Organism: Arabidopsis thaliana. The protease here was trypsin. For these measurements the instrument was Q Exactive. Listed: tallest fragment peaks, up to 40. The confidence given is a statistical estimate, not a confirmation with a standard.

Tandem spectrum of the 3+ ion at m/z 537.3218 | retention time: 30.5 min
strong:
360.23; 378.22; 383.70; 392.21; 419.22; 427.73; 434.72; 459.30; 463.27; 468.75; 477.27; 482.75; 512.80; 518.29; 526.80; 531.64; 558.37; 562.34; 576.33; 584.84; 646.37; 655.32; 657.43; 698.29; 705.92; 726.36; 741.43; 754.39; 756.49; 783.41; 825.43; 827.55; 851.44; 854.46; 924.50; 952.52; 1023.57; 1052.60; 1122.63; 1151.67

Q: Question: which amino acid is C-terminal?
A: Lysine, written K.

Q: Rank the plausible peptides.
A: KALEFGHAVVVVVNK
Match probability: 99%
Runners-up: -

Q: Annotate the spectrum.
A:
- y_3, 360.23
- b_7-NH3 2+, 383.70
- b_7 2+, 392.21
- b_8-NH3 2+, 419.22
- b_8 2+, 427.73
- y_4, 459.30
- b_9-NH3 2+, 468.75
- b_9 2+, 477.27
- b_10-NH3 2+, 518.29
- b_10 2+, 526.80
- parent-NH3 3+, 531.64
- y_5, 558.37
- b_11 2+, 576.33
- y_11 2+, 584.84
- b_6, 646.37
- y_6, 657.43
- y_13 2+, 705.92
- y_14 2+, 741.43
- y_7, 756.49
- b_7, 783.41
- y_8, 827.55
- b_8, 854.46
- b_10, 1052.60
- b_11, 1151.67

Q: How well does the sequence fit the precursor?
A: Using the theoretical m/z of 537.3190, one obtains an error of +5.2 ppm.

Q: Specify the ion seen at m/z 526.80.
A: The ion observed at m/z 526.80 is b_10 2+. It represents the first 10 residues (KALEFGHAVV), charge 2+.

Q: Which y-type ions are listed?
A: y3, y4, y5, y6, y7, y8, y11, y13 and y14.

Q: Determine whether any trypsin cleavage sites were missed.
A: The missed-cleavage count is 1, with no cut after K1.